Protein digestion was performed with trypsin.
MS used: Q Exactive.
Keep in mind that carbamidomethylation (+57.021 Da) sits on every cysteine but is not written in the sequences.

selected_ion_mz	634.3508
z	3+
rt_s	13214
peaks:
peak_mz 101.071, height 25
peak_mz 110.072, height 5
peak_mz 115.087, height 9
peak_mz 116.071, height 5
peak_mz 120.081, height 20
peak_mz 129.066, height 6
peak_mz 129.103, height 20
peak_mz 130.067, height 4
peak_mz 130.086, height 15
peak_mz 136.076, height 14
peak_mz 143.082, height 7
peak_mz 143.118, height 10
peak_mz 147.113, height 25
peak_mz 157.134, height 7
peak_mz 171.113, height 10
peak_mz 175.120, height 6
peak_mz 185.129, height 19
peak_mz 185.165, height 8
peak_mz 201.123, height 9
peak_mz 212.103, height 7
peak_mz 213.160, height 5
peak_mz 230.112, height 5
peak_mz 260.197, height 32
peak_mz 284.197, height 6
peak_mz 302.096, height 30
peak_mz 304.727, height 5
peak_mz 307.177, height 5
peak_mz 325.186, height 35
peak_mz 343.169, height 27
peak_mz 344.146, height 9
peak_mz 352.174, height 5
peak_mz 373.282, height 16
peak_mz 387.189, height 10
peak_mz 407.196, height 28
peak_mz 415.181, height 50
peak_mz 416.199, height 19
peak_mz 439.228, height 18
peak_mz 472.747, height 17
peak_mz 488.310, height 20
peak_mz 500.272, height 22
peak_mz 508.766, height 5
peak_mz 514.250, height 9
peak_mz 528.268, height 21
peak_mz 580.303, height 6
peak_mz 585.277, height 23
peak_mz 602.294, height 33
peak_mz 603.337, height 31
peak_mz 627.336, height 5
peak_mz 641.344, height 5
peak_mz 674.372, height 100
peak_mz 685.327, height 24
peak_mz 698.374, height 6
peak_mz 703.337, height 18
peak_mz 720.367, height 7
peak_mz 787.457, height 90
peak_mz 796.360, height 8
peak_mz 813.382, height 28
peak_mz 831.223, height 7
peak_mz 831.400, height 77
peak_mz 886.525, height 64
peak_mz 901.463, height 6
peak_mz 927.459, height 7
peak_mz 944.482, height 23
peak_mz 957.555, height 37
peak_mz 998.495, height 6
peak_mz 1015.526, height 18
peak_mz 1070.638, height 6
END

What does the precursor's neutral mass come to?
1900.031 Da, calculated as (m/z − 1.00728) × 3.

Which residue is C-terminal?
Lysine, K.

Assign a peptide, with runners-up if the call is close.
NPINYTQIAVLADDILK
Estimated confidence: very likely
Runners-up: none close

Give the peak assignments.
- imm(Q), 101.071
- y(1)-H2O, 129.103
- y(1)-NH3, 130.086
- imm(Y), 136.076
- internal AV-CO, 143.118
- y(1), 147.113
- internal IA-CO, 157.134
- internal AV, 171.113
- internal IA, 185.129
- internal VL-CO, 185.165
- b(2), 212.103
- internal VL, 213.160
- internal TQ, 230.112
- y(2), 260.197
- internal IAV, 284.197
- internal ADD, 302.096
- b(3)-H2O, 307.177
- b(3), 325.186
- internal DDI, 344.146
- y(3), 373.282
- internal LADD, 415.181
- b(4), 439.228
- y(4), 488.310
- b(5), 602.294
- y(5), 603.337
- y(6), 674.372
- b(6)-H2O, 685.327
- b(6), 703.337
- y(7), 787.457
- b(7)-H2O, 813.382
- b(7), 831.400
- y(8), 886.525
- b(8)-NH3, 927.459
- b(8), 944.482
- y(9), 957.555
- b(9)-NH3, 998.495
- b(9), 1015.526
- y(10), 1070.638

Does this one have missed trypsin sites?
None were missed.